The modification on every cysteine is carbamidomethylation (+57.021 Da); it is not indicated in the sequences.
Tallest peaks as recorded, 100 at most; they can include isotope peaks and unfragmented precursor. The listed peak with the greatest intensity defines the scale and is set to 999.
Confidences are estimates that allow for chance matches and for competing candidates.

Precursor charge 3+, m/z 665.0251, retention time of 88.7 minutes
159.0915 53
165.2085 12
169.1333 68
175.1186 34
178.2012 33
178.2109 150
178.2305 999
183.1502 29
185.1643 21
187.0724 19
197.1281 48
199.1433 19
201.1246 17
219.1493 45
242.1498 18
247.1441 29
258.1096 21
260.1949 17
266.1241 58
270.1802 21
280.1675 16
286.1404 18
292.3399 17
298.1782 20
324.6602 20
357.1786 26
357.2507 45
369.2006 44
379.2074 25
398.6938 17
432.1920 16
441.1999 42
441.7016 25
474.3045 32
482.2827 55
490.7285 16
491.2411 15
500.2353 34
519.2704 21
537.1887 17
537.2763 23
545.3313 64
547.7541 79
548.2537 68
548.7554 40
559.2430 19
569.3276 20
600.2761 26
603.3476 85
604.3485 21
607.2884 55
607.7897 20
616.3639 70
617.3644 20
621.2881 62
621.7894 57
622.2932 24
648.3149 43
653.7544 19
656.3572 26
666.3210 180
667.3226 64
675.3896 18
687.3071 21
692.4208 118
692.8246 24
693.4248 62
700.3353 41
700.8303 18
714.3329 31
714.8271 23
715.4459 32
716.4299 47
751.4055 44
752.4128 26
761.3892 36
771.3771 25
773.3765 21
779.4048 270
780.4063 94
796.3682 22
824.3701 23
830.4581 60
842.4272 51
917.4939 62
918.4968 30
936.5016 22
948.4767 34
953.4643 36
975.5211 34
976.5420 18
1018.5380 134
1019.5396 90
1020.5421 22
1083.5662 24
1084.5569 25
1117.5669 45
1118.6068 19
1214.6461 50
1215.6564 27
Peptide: HQLGTELPVTSDVAGEVLK
Probability: 0.99
Modifications: none
Calculated mass: 1992.0528 Da
Precursor mass error: +0.4 ppm
Intensity explained: 26%
Backbone bonds with an ion: 10 of 18
Marked peaks:
  258.1096 internal AGE
  260.1949 y(2)
  266.1241 b(2)
  286.1404 internal DVA
  324.6602 b(6)-H2O++
  357.1786 internal VAGE
  379.2074 b(3)
  500.2353 internal PVTSD
  519.2704 b(5)-H2O
  537.2763 b(5)
  545.3313 y(5)
  616.3639 y(6)
  617.3644 y(6) M+1
  751.4055 a(7)
  752.4128 a(7) M+1
  761.3892 b(7)-H2O
  779.4048 b(7)
  780.4063 b(7) M+1
  830.4581 y(8)
  917.4939 y(9)
  918.4968 y(9) M+1
  975.5211 b(9)
  1018.5380 y(10)
  1019.5396 y(10) M+1
  1020.5421 y(10) M+2

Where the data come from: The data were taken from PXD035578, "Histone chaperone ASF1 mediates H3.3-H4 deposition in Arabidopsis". The biological source of the sample is Arabidopsis thaliana. Experimental condition: strain: Col-0; method: IP-MS, 140 min gradient, Orbitrap. The peptides come from proteins digested with trypsin. The experiment used HCD for fragmentation.